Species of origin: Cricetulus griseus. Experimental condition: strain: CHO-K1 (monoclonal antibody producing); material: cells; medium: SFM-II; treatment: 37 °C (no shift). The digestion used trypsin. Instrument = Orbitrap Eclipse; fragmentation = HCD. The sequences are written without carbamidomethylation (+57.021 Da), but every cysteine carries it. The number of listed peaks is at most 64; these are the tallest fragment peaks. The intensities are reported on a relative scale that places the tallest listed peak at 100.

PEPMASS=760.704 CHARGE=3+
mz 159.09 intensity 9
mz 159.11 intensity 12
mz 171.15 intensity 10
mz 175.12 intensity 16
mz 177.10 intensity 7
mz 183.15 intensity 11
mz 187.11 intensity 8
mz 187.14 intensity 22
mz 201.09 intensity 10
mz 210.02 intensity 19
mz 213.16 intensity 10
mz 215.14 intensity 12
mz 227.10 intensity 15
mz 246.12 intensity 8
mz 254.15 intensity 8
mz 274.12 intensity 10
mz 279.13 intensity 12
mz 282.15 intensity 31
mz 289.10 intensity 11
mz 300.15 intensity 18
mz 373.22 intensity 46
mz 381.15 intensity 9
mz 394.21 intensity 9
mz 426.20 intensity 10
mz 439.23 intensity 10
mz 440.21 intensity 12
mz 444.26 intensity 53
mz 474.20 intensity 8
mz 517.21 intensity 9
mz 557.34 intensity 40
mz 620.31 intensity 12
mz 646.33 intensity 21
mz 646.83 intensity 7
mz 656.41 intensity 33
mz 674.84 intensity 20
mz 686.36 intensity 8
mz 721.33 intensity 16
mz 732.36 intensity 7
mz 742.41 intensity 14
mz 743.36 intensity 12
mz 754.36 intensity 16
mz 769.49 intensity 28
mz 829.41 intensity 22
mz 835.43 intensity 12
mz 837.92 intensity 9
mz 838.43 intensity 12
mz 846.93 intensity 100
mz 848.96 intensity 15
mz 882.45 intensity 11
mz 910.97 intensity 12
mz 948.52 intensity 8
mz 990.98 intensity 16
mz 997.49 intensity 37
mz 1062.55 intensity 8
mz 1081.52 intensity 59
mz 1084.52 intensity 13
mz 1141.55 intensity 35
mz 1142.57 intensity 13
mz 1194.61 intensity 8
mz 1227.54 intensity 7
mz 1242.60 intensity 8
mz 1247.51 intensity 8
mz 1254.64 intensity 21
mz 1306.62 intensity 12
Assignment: (+42.01)-ASVCGAPGAGGVLGSPAPAWYHR
Assignment confidence: secure
Modifications: acetylation on the N-terminus | Chemical formula: C101H150N30O29S | Calculated monoisotopic mass: 2279.0906 Da | Measured neutral mass: 2279.090 Da
Peak identities: y1 = 175.12; y5 = 732.36; y6 = 829.41; y8 = 997.49; y9 = 1084.52; y10 = 1141.55; y11 = 1254.64; y17++ = 846.93; y18++ = 882.45; y19++ = 910.97; y20++ = 990.98; b2 = 201.09; b3 = 300.15; b5 = 517.21; y17-H2O++ = 837.92; y17-NH3++ = 838.43; b3-H2O = 282.15; int CGA = 289.10; int PGAGGV = 439.23; immonium W = 159.09